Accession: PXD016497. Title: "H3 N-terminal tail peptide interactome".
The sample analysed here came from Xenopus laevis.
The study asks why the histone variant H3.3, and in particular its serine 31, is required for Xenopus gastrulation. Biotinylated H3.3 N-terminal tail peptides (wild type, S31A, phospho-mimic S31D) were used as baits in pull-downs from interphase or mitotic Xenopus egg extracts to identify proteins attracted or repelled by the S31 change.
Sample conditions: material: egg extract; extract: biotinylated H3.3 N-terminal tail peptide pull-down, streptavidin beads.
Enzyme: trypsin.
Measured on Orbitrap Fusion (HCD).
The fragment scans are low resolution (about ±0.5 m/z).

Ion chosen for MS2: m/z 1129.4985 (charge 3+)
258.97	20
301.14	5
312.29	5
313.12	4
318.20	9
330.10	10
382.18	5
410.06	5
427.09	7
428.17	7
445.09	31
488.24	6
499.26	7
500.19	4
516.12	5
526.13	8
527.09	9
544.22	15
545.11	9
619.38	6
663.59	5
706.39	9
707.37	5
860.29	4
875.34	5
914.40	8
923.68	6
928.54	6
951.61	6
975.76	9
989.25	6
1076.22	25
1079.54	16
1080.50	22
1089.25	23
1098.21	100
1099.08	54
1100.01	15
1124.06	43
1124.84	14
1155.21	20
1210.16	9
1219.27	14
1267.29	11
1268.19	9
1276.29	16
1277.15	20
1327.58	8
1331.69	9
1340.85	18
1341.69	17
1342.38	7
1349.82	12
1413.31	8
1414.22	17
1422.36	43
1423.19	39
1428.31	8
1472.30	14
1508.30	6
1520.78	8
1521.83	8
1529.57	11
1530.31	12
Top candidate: no confident match
Precursor neutral mass: 3385.474 Da